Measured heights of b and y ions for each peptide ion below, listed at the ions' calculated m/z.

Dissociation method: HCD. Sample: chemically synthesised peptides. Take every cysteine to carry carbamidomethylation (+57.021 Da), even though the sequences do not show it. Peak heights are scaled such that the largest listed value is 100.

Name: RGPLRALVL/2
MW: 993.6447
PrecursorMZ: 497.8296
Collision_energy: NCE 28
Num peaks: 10
132.102 33 y1
214.130 5 b2
231.170 29 y2
290.688 28 b5++
326.206 14 b6++
382.748 28 b7++
424.267 7 b4
432.282 100 b8++
781.529 22 y7
838.551 81 y8

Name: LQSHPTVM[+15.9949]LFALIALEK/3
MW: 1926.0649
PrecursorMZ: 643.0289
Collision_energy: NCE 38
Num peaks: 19
147.113 64 y1
242.150 40 b2
276.155 48 y2
332.674 5 b6++
382.208 19 b7++
389.239 72 y3
455.726 56 b8++
460.277 100 y4
466.241 47 b4
512.268 9 b9++
573.361 66 y5
664.341 30 b6
686.445 59 y6
757.482 73 y7
763.410 84 b7
904.550 40 y8
910.445 85 b8
1017.634 15 y9
1023.529 43 b9

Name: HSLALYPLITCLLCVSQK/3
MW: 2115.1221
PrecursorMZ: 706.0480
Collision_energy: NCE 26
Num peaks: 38
147.113 15 y1
225.098 1 b2
275.171 10 y2
343.187 9 b6++
362.203 56 y3
367.697 2 y6++
391.713 64 b7++
409.219 5 b4
424.239 1 y7++
448.255 26 b8++
461.272 21 y4
504.254 13 y8++
504.797 39 b9++
522.303 25 b5
554.778 27 y9++
555.321 28 b10++
611.320 6 y10++
621.302 70 y5
635.337 6 b11++
685.367 100 b6
691.879 14 b12++
716.389 22 y12++
734.387 63 y6
748.421 9 b13++
782.420 2 b7
797.920 2 y13++
828.436 4 b14++
847.471 38 y7
895.504 80 b8
921.486 2 b16++
1007.501 41 y8
1008.588 34 b9
1108.549 72 y9
1221.633 19 y10
1269.666 5 b11
1334.717 2 y11
1382.750 6 b12
1431.770 1 y12

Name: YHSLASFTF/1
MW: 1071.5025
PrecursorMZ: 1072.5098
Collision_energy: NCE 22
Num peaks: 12
301.130 17 b2
388.162 12 b3
501.234 23 y4
501.246 23 b4
572.271 76 y5
572.283 76 b5
659.315 40 b6
685.356 7 y6
772.388 30 y7
806.383 85 b7
907.431 100 b8
909.446 11 y8

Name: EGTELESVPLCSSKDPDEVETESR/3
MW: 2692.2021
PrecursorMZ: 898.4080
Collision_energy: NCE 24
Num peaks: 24
175.119 2 y1
187.071 2 b2
262.151 2 y2
288.119 4 b3
417.162 8 b4
492.241 2 y4
530.246 6 b5
531.241 3 y9++
621.284 2 y5
659.288 5 b6
739.834 5 y13++
746.320 2 b7
819.849 7 y14++
845.389 4 b8
849.395 3 y7
876.391 3 y15++
924.918 100 y16++
974.452 12 y17++
1017.968 38 y18++
1061.475 12 y9
1082.489 39 y19++
1139.031 19 y20++
1176.501 5 y10
1203.552 5 y21++

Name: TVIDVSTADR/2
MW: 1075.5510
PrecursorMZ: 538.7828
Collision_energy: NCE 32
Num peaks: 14
175.119 23 y1
201.123 65 b2
290.146 2 y2
314.207 2 b3
324.669 1 y6++
361.183 4 y3
429.234 7 b4
462.231 10 y4
528.303 1 b5
549.263 48 y5
648.331 54 y6
763.358 73 y7
876.442 100 y8
975.511 1 y9

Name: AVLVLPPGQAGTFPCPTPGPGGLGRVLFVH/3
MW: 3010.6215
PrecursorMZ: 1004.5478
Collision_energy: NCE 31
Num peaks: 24
156.077 16 y1
171.113 21 b2
255.145 4 y2
284.197 100 b3
383.265 80 b4
402.214 2 y3
496.349 18 b5
515.298 2 y4
576.338 2 y11++
593.402 1 b6
653.375 17 y13++
752.425 4 y15++
880.967 5 y17++
1005.025 11 y19++
1033.536 2 y20++
1133.083 5 y22++
1151.668 4 y11
1161.594 8 y23++
1210.121 9 y24++
1258.647 87 y25++
1305.743 16 y13
1315.189 6 y26++
1503.843 2 y15
1760.927 2 y17

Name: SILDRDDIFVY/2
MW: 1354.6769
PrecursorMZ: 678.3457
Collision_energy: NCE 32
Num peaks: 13
182.081 28 y1
201.123 5 b2
281.150 20 y2
408.198 2 b7++
428.218 1 y3
538.275 1 b9++
585.336 2 b5
700.362 3 b6
815.389 51 b7
928.473 69 b8
1075.542 100 b9
1155.568 7 y9
1174.610 14 b10

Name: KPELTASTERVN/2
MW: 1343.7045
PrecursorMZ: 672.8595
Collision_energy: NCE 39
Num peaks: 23
133.061 10 y1
226.155 48 b2
232.129 5 y2
355.198 22 b3
388.230 21 y3
468.282 15 b4
479.248 2 b9++
517.273 10 y4
557.299 12 b10++
569.329 5 b5
606.833 3 b11++
608.812 8 y11++
618.321 15 y5
640.366 4 b6
705.353 46 y6
727.398 3 b7
776.390 63 y7
828.446 3 b8
877.437 100 y8
957.489 3 b9
990.521 70 y9
1119.564 55 y10
1216.617 63 y11

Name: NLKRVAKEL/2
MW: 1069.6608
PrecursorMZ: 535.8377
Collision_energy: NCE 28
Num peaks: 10
132.102 10 y1
228.134 12 b2
405.769 52 b7++
422.274 12 y7++
470.290 100 b8++
478.816 14 y8++
682.436 13 b6
715.446 10 y6
810.531 35 b7
843.541 26 y7

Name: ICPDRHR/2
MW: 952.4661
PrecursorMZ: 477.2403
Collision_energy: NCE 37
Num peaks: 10
175.119 100 y1
274.122 26 b2
312.178 37 y2
340.683 41 y5++
420.698 42 y6++
468.279 15 y3
642.303 28 b5
680.359 23 y5
779.362 16 b6
840.389 3 y6